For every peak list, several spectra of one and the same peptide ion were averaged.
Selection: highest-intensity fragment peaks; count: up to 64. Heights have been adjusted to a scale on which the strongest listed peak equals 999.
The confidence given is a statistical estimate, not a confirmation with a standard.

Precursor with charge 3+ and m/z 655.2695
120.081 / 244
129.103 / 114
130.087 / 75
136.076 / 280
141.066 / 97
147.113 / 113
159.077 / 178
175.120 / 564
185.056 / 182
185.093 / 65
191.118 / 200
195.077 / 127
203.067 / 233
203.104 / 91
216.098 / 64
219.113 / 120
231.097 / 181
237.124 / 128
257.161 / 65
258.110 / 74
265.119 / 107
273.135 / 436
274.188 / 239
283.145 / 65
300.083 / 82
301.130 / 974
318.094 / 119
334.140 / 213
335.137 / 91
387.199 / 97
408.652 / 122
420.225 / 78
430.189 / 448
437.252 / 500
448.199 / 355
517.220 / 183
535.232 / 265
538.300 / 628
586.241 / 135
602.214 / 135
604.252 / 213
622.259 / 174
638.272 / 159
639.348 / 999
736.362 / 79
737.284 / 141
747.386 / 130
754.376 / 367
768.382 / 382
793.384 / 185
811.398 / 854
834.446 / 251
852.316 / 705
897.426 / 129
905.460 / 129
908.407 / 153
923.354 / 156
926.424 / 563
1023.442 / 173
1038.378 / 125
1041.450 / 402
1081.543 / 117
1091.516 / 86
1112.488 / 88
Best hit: HYFSSN(+0.98)DADDGDTTYVR (high)
Formula: C83H114N22O34
Bonds covered: 15 of 16
Marked peaks:
120.081 / 244 = Imm-F
129.103 / 114 = n/a
130.087 / 75 = n/a
136.076 / 280 = Imm-Y
141.066 / 97 = n/a
147.113 / 113 = n/a
159.077 / 178 = n/a
175.120 / 564 = y(1)
185.056 / 182 = int. SN(+0.98)-H2O
185.093 / 65 = int. TT-H2O
191.118 / 200 = n/a
195.077 / 127 = n/a
203.067 / 233 = int. SN(+0.98)
203.104 / 91 = int. TT
216.098 / 64 = n/a
219.113 / 120 = n/a
231.097 / 181 = n/a
237.124 / 128 = int. TY-CO
257.161 / 65 = y(2)-NH3
258.110 / 74 = n/a
265.119 / 107 = int. TY
273.135 / 436 = a(2)
274.188 / 239 = y(2)
283.145 / 65 = n/a
300.083 / 82 = int. SN(+0.98)D-H2O
301.130 / 974 = b(2)
318.094 / 119 = int. SN(+0.98)D
334.140 / 213 = n/a
335.137 / 91 = n/a
387.199 / 97 = n/a
408.652 / 122 = n/a
420.225 / 78 = y(3)-NH3
430.189 / 448 = b(3)-H2O
437.252 / 500 = y(3)
448.199 / 355 = b(3)
517.220 / 183 = b(4)-H2O
535.232 / 265 = b(4)
538.300 / 628 = y(4)
586.241 / 135 = n/a
602.214 / 135 = n/a
604.252 / 213 = b(5)-H2O
622.259 / 174 = b(5)
638.272 / 159 = n/a
639.348 / 999 = y(5)
736.362 / 79 = y(6)-H2O
737.284 / 141 = b(6)
747.386 / 130 = n/a
754.376 / 367 = y(6)
768.382 / 382 = n/a
793.384 / 185 = y(7)-H2O
811.398 / 854 = y(7)
834.446 / 251 = n/a
852.316 / 705 = b(7)
897.426 / 129 = n/a
905.460 / 129 = n/a
908.407 / 153 = y(8)-H2O
923.354 / 156 = b(8)
926.424 / 563 = y(8)
1023.442 / 173 = y(9)-H2O
1038.378 / 125 = b(9)
1041.450 / 402 = y(9)
1081.543 / 117 = n/a
1091.516 / 86 = n/a
1112.488 / 88 = y(10)

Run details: Species sampled: Escherichia coli. Acquired with HCD fragmentation.